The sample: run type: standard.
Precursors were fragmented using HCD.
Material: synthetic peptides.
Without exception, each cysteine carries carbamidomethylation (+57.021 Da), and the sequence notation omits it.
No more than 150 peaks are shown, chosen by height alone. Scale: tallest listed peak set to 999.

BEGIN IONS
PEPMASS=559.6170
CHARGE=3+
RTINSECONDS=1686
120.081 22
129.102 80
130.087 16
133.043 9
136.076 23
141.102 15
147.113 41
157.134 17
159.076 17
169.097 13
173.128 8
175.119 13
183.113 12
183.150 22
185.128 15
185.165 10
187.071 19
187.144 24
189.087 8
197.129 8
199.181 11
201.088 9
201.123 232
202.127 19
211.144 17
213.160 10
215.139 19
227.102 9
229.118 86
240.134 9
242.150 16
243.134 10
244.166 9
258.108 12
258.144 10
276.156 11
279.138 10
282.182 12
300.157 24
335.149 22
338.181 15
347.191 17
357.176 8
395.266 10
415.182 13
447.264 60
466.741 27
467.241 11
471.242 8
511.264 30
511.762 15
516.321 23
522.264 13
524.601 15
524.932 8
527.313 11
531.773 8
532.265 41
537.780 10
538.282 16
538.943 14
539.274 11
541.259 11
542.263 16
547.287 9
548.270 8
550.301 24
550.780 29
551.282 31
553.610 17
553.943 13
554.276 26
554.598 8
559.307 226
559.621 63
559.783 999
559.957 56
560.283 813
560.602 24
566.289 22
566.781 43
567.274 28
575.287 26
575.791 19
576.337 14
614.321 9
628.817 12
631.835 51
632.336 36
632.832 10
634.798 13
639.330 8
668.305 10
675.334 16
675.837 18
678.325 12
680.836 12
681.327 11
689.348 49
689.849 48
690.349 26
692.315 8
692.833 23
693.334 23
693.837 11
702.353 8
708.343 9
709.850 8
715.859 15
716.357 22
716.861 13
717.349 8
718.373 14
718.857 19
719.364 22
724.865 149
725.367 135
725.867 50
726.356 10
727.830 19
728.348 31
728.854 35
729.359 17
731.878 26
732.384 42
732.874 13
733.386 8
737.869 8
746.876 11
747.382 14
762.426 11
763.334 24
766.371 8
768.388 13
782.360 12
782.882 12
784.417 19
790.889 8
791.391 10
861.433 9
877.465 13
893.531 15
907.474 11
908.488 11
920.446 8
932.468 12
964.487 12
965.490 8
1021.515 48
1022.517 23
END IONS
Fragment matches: y1 (147.11), y2 (276.16), y3 (347.19), y5 (576.34), y7 (762.43), y8 (877.47), y9 (964.49), y10 (1021.52), y10^2+ (511.26), y11^2+ (575.29), y12^2+ (631.84), y13^2+ (689.35), y14^2+ (724.87), b2 (229.12), b3 (300.16), b4 (415.18), y1-H2O (129.10), y1-NH3 (130.09), y2-H2O (258.14), y11-H2O^2+ (566.29), y11-NH3^2+ (566.78), y13-NH3^2+ (680.84), y14-H2O^2+ (715.86), y14-NH3^2+ (716.36), b8-H2O (782.36), b14-NH3^2+ (692.83), a2 (201.12), precursor-H2O^3+ (553.61), precursor^3+ (559.62), internal LA-CO (157.13), internal AD-CO (159.08), internal LA (185.13), internal AD (187.07), internal AE (201.09), internal LQ (242.15), internal DLQ (357.18), a2 M+1 (202.13), y10^2+ M+1 (511.76), precursor-H2O^3+ M+1 (553.94), precursor-H2O^3+ M+2 (554.28), precursor^3+ M+1 (559.96), y11^2+ M+1 (575.79), y12^2+ M+1 (632.34), y12^2+ M+2 (632.83), y13^2+ M+1 (689.85), y13^2+ M+2 (690.35), b14-NH3^2+ M+1 (693.33), b14-NH3^2+ M+2 (693.84), y14-NH3^2+ M+1 (716.86), y14^2+ M+1 (725.37), y14^2+ M+2 (725.87), y9 M+1 (965.49), y10 M+1 (1022.52)
Proposed sequence: DLADLQGSDSVTKAEK
Estimated probability: 99%
Modifications: none; Theoretical neutral mass: 1675.8265 Da; Mass error: +1.6 ppm; Explained intensity: 34%; Order not shown by the fragments: D1-L2, S10-V11, T12-K13